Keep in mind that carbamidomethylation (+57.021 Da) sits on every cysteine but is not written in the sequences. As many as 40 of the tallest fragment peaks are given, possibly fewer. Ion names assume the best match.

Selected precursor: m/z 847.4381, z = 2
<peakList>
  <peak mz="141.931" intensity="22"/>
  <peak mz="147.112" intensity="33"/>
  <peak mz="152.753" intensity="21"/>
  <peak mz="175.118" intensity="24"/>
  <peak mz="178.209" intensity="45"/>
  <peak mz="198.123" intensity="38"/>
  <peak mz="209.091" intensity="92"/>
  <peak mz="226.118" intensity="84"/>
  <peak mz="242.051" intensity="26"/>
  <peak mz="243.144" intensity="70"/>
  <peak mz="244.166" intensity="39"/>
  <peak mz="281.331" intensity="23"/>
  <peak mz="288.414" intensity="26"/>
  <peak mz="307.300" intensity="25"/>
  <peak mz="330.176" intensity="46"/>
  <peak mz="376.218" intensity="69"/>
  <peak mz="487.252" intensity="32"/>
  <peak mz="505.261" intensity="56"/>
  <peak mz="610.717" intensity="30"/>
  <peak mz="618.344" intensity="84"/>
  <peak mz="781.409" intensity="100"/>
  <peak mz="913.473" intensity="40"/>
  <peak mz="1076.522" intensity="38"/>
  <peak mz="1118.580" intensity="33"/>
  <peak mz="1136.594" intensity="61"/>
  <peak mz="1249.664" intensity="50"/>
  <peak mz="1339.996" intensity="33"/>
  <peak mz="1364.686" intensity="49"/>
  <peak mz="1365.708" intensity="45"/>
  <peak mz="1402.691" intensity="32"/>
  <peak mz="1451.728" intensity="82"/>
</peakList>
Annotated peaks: 147.11: y1 +K; 376.22: y3 +TQ; 505.26: y4 +E; 618.34: y5 +L; 781.41: y6 +Y; 1136.59: y9 +NQL; 1249.66: y10 +I; 1364.69: y11 +D; 1451.73: y12 +S; 243.14: b2 +NK; 330.18: b3 +S; 913.47: b8; 1076.52: b9 +Y; 487.25: y4-H2O; 1118.58: y9-H2O; 226.12: b2-NH3; 1402.69: b12-NH3
Putative peptide: NKSDINQLYLETQK
How sure: 0.99
Theoretical neutral mass: 1692.8683 Da
Protein match: Uncharacterized protein (Fjoh_0587, A5FMF0)
Organism: Flavobacterium johnsoniae
Order not fixed by the main ion series: N1-K2, N6-L8, T12-Q13

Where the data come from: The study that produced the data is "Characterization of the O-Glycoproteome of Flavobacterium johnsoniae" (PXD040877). The sample was sourced from Flavobacterium johnsoniae UW101. The sample: strain: UW101; extract: SDS-PAGE gel bands, trypsin digest. Digestion enzyme: trypsin. Which instrument? Orbitrap Fusion Lumos.